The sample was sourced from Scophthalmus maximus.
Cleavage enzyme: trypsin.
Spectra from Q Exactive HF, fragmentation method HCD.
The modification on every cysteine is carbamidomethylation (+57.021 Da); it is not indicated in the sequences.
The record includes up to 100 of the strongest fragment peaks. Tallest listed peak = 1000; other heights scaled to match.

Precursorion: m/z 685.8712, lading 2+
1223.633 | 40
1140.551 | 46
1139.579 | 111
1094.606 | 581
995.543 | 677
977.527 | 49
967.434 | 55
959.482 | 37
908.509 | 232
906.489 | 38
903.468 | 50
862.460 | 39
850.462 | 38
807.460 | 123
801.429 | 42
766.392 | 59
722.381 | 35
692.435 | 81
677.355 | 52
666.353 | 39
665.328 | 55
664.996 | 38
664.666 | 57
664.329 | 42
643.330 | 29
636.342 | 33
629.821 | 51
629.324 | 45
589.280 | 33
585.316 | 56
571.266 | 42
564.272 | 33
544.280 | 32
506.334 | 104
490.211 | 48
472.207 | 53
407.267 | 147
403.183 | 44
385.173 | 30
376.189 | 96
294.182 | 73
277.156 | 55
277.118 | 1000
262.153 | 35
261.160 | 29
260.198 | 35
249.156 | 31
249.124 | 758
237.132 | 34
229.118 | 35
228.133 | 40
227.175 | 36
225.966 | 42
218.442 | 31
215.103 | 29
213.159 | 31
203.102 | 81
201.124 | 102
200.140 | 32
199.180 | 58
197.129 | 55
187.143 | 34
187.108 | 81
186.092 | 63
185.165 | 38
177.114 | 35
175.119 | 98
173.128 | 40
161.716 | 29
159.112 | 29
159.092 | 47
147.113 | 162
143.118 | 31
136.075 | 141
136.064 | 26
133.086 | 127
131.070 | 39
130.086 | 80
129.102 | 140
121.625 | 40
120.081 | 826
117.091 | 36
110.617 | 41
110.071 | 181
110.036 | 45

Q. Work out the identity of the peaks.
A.
m/z 120.081: immonium F
m/z 129.102: y1-H2O
m/z 130.086: y1-NH3
m/z 147.113: y1
m/z 159.112: int. VS-CO
m/z 185.165: int. VL-CO
m/z 187.108: int. VS
m/z 201.124: int. EV-CO
m/z 213.159: int. VL
m/z 229.118: int. EV
m/z 249.124: a2
m/z 261.160: int. LF
m/z 277.118: b2
m/z 277.156: y2-NH3
m/z 294.182: y2
m/z 376.189: b3
m/z 403.183: int. VSTD
m/z 407.267: y3
m/z 506.334: y4
m/z 564.272: b5
m/z 677.355: parent-NH3(2+)
m/z 692.435: y6
m/z 807.460: y7
m/z 908.509: y8
m/z 977.527: y9-H2O
m/z 995.543: y9
m/z 1094.606: y10

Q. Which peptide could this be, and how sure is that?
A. FEVSTDSVVLFK - high

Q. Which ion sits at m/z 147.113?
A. m/z: 147.113 | Ion: y1 | Description: the last residue (K), charge 1+

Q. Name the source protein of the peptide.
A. Protein disulfide-isomerase (F2P81_010754, A0A6A4T1H6), residues 194 to 205; number of other genes with the same peptide: 2.

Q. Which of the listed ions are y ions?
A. y1, y2, y3, y4, y6, y7, y8, y9 and y10.

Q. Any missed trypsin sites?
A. No.